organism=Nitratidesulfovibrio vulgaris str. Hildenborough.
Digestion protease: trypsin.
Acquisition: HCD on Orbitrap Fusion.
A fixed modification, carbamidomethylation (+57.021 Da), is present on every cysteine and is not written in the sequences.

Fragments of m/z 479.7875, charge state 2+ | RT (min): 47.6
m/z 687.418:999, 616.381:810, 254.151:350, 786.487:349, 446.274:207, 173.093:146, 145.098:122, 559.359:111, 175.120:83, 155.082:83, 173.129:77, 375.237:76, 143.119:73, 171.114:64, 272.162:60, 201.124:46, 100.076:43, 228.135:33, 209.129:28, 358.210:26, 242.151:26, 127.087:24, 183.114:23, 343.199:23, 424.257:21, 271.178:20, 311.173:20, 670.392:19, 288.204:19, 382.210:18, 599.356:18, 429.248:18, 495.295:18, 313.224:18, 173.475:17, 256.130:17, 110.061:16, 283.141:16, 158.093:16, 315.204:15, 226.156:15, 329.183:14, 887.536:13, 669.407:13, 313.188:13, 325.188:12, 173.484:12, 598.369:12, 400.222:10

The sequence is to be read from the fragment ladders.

The precursor sits at m/z 479.7875 with charge 2+, so the neutral mass is 957.560 Da.

The y-ion series, read from the C-terminus, with a start of 19.018 (water plus a proton):
y1 175.120: +156.102 = R
y2 288.204: +113.084 = L/I
y3 375.237: +87.033 = S
y4 446.274: +71.037 = A
y5 559.359: +113.085 = L/I
y6 616.381: +57.022 = G
y7 687.418: +71.037 = A
y8 786.487: +99.069 = V
y9 887.536: +101.049 = T
From the last y ion to the intact peptide (MH+): 71.03 = A

b series, read from the N-terminus, beginning at a proton (1.007):
b2 173.093: +172.086 = a gap (could be A + T, in either order)
b3 272.162: +99.069 = V
b4 343.199: +71.037 = A
b5 400.222: +57.023 = G

ATVAGLASLR is the matched peptide, and its calculated mass is 957.561 Da. The mass differences alone cannot distinguish L from I.

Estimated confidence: 99%
Identified fragments: int VA-28 = 143.12 | a2 = 145.10 | b2-18 = 155.08 | y1-17 = 158.09 | int VA = 171.11 | b2 = 173.09 | int TV-28 = 173.13 | y1 = 175.12 | int TV-18 = 183.11 | int TV = 201.12 | int VAG = 228.14 | int AGL = 242.15 | b3-18 = 254.15 | y2-17 = 271.18 | b3 = 272.16 | y2 = 288.20 | int AGLA = 313.19 | a4 = 315.20 | b4-18 = 325.19 | int TVAG = 329.18 | b4 = 343.20 | y3-17 = 358.21 | y3 = 375.24 | b5-18 = 382.21 | b5 = 400.22 | y4-17 = 429.25 | y4 = 446.27 | b6-18 = 495.30 | y5 = 559.36 | y6-18 = 598.37 | y6-17 = 599.36 | y6 = 616.38 | y7-18 = 669.41 | y7-17 = 670.39 | y7 = 687.42 | y8 = 786.49 | y9 = 887.54